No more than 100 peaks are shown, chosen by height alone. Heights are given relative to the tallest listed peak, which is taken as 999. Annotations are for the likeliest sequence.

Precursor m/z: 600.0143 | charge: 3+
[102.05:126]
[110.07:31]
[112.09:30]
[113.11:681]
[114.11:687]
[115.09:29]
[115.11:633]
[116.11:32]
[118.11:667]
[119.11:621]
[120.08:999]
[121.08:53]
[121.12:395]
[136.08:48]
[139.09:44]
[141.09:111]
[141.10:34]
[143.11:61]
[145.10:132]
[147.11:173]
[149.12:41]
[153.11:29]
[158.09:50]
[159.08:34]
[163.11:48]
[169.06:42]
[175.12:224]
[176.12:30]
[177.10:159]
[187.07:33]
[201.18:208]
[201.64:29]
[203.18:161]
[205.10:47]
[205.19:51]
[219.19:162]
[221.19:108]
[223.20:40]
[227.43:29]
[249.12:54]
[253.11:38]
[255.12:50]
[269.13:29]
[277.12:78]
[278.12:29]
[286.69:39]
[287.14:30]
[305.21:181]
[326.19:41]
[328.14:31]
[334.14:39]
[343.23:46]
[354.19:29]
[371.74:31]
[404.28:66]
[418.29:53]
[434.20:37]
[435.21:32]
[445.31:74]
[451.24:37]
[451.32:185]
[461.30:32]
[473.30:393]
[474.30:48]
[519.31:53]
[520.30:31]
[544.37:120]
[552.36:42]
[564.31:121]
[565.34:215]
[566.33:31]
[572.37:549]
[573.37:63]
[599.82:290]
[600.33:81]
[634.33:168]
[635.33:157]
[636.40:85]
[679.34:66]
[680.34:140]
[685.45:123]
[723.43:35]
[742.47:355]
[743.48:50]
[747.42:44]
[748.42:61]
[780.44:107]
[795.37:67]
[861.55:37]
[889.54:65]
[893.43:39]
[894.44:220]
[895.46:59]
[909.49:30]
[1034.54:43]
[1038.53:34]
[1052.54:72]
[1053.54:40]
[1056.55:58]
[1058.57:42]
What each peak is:
- 451.32: y1
- 636.40: y3
- 723.43: y4
- 780.44: y5
- 909.49: y6
- 1056.55: y7
- 473.30: b2
- 572.37: b3
- 685.45: b4
- 742.47: b5
- 889.54: b6
- 445.31: a2
- 544.37: a3
- 861.55: a6
- 334.14: int(GFE)
- 102.05: imm(E)
- 113.11: reporter
- 114.11: reporter
- 115.11: reporter
- 116.11: reporter
- 118.11: reporter
- 119.11: reporter
- 121.12: reporter
- 474.30: b2 13C
- 573.37: b3 13C
- 743.48: b5 13C
Likeliest peptide: (+304.21)-PAVLGFEGSANK(+304.21)
Chance of being right: 99%
Mods: an iTRAQ 8-plex tag on the N-terminus and an iTRAQ 8-plex tag on K12
Explained intensity: 50%
Backbone bonds with an ion: 9 of 11
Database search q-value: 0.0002
Observed mass: 1797.021 Da
Order not fixed by the main ion series: P1-A2, A10-N11

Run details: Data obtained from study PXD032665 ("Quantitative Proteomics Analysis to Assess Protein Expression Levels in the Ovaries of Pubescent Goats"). Sample from Capra hircus. The peptides result from digestion with trypsin. MS/MS acquired on Q Exactive HF.